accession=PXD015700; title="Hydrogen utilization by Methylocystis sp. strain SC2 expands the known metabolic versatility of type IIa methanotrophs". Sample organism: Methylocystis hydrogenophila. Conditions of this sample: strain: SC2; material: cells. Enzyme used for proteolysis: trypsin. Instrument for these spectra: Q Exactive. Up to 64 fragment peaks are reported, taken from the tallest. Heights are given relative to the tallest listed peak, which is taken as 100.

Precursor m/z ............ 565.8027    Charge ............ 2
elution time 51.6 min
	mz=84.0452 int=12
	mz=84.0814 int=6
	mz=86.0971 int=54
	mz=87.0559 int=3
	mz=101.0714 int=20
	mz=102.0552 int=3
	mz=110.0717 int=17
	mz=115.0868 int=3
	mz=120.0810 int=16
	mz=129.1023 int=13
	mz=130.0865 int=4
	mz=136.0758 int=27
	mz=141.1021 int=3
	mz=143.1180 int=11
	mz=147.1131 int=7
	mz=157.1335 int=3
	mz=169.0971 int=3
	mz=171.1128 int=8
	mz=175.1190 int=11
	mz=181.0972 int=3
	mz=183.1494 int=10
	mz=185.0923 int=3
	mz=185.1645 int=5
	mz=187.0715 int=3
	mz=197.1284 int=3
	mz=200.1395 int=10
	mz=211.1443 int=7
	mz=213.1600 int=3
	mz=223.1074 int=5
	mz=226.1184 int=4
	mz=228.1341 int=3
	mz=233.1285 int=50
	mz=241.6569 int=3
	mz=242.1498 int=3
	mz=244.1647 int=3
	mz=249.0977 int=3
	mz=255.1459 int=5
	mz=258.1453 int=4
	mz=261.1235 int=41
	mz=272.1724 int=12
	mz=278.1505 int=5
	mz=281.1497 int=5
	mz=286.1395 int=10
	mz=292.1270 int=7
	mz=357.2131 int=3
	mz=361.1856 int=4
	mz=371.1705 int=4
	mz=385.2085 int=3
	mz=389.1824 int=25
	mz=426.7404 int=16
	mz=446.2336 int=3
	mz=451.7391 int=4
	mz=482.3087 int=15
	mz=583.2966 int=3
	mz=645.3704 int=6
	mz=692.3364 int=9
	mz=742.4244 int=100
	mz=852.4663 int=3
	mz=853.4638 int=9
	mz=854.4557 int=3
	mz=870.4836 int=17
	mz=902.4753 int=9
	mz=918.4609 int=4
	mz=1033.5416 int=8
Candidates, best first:
1. PYQPYPIPR (0.99)
Modified residues: none
Chemical formula: C55H79N13O13
Monoisotopic mass: 1129.5920 Da
Mass error: -1.0 ppm
Intensity explained: 66%
Bond coverage: 7 of 8
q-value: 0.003
Observed mass: 1129.591 Da
Residues the ladder does not order: P6-I7
Ions assigned: 84.0452 = Q-NH3 immonium, 86.0971 = L/I immonium, 101.0714 = Q immonium, 136.0758 = Y immonium, 175.1190 = y1, 183.1494 = PI-CO internal, 211.1443 = PI internal, 226.1184 = QP internal, 233.1285 = a2, 241.6569 = y4^2+, 255.1459 = y2-NH3, 261.1235 = b2, 272.1724 = y2, 292.1270 = YQ internal, 361.1856 = a3, 371.1705 = b3-H2O, 389.1824 = b3, 482.3087 = y4, 645.3704 = y5, 742.4244 = y6, 853.4638 = y7-NH3, 870.4836 = y7, 1033.5416 = y8